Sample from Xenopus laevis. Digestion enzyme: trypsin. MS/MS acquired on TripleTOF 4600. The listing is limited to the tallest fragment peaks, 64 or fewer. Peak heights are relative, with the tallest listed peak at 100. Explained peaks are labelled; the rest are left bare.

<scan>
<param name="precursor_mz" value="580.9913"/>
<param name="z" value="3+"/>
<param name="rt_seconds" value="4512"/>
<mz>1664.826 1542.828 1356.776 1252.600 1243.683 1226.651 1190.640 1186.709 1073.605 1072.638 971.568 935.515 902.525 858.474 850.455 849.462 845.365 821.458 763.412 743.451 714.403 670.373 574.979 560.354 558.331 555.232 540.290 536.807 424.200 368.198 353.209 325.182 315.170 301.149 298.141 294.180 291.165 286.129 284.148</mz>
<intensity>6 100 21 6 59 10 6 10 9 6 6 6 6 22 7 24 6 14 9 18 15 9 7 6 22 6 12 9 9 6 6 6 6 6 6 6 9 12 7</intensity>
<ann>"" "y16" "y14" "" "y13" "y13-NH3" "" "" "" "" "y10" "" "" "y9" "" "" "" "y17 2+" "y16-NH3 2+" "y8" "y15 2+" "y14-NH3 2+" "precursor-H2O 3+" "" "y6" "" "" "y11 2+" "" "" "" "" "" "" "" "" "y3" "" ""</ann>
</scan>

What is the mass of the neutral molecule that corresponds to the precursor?
1739.952 Da, found by subtracting 1.00728 from the m/z and multiplying the difference by 3.

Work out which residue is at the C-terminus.
K = lysine.

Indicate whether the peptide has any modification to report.
No modification to report.

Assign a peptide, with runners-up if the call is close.
VVDALGNTIDGKGPIGSK (firm)

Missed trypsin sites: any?
Missed sites: 1, after K12.

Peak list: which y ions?
y3, y6, y8, y9, y10, y11, y13, y14, y15, y16 and y17.

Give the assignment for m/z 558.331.
The signal at m/z 558.331 is annotated y6: the last 6 residues (GPIGSK), charge 1+.